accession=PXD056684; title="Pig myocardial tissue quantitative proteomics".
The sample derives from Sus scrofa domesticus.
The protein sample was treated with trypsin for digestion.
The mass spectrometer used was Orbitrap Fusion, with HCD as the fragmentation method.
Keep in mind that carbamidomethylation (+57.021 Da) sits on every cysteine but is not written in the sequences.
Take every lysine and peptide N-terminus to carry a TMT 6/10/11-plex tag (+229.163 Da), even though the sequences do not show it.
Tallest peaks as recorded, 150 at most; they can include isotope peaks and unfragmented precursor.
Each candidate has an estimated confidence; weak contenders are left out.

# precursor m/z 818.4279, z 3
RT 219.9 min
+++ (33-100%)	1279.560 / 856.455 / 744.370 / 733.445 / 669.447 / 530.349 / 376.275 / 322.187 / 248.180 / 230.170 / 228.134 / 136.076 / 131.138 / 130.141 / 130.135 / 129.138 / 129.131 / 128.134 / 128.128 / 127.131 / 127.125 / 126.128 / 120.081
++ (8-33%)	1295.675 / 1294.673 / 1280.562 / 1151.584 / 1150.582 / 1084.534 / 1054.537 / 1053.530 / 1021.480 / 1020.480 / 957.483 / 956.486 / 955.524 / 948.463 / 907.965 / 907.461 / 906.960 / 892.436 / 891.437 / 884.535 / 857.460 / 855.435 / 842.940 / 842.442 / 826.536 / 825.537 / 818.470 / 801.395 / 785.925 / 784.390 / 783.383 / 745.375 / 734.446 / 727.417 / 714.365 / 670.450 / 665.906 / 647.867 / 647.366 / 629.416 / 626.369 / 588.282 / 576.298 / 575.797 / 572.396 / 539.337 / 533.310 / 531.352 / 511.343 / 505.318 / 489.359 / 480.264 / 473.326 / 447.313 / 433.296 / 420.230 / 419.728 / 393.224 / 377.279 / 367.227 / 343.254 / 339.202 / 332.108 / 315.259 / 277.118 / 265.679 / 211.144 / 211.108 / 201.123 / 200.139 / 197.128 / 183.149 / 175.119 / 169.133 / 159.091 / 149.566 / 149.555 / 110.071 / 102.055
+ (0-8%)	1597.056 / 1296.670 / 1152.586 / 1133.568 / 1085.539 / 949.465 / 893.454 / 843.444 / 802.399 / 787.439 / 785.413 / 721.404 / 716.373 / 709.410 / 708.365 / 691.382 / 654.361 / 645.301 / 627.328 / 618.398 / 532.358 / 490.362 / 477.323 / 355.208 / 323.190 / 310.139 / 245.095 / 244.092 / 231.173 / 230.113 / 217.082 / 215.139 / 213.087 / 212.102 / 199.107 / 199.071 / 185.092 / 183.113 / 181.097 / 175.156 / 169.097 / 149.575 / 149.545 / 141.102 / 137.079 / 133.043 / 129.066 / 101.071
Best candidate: SYFSSFTDDIISQPM[Oxidation]LK
Estimated confidence: 0.99
Other candidates: -
Modified residues: oxidation on M15
Molecular formula: C106[13C]8H175N21[15N]2O34S
Error: +0.7 ppm
Bond coverage: 9 of 16
Order not fixed by the main ion series: S1-Y2, T7-D9, I10-Q13, P14-M15
Peak annotations: 376.28 y1+; 489.36 y2+; 733.45 y4+; 367.23 y4++; 480.26 b2+; 627.33 b3+; 714.37 b4+; 801.40 b5+; 948.46 b6+; 1279.56 b9+; 572.40 y3-CH4SO+; 669.45 y4-CH4SO+; 884.54 y6-CH4SO+; 783.38 b5-H2O+; 332.11 int. TDD; 101.07 imm Q; 120.08 imm F; 136.08 imm Y; 230.17 cleaved tag; 126.13 tag reporter; 127.13 tag reporter; 127.13 tag reporter; 128.13 tag reporter; 128.13 tag reporter; 129.13 tag reporter; 129.14 tag reporter; 130.14 tag reporter; 130.14 tag reporter; 131.14 tag reporter; 137.08 imm Y isotope; 231.17 cleaved tag isotope; 377.28 y1+ isotope; 490.36 y2+ isotope; 670.45 y4-CH4SO+ isotope; 734.45 y4+ isotope; 784.39 b5-H2O+ isotope; 802.40 b5+ isotope; 949.47 b6+ isotope; 1280.56 b9+ isotope